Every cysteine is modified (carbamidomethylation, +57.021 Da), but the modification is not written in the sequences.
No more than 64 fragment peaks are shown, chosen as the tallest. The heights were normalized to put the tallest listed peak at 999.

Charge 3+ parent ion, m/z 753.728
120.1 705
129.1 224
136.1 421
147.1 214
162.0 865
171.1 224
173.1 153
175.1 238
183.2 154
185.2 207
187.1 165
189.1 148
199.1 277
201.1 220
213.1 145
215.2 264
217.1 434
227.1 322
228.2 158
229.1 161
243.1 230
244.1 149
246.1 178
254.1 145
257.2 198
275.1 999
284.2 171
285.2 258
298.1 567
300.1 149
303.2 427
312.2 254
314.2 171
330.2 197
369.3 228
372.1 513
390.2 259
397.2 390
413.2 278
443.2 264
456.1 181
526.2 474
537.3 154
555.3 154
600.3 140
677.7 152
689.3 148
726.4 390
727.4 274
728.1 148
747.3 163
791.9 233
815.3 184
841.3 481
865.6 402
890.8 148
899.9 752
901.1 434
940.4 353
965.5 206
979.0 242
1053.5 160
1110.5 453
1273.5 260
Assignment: (+42.01)-FLSAPEAVEYGLVDSILTHR
Match confidence: 85%
PTMs: acetylation on the N-terminus | Formula: C103H159N25O32 | Share of listed intensity explained: 51% | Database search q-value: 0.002 | Observed mass: 2258.162 Da
Labelled peaks:
m/z 120.1: imm(F)
m/z 136.1: imm(Y)
m/z 162.0: a1
m/z 175.1: y1
m/z 275.1: a2
m/z 285.2: b2-H2O
m/z 303.2: b2
m/z 312.2: y2
m/z 372.1: b3-H2O
m/z 390.2: b3
m/z 413.2: y3
m/z 443.2: b4-H2O
m/z 526.2: y4
m/z 600.3: y16^3
m/z 726.4: y6
m/z 841.3: y7
m/z 899.9: y16^2
m/z 940.4: y8
m/z 965.5: b18-H2O^2
m/z 979.0: y18^2
m/z 1053.5: y9
m/z 1110.5: y10
m/z 1273.5: y11

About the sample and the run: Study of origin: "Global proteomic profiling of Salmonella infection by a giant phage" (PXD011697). Origin (species): Salmonella phage SPN3US. Experimental condition: material: cells; medium: M9CA medium with glucose. Proteins were cut into peptides with trypsin. MS instrument: Orbitrap Fusion Lumos. Fragments were measured at unit resolution, so match them within 0.5 m/z.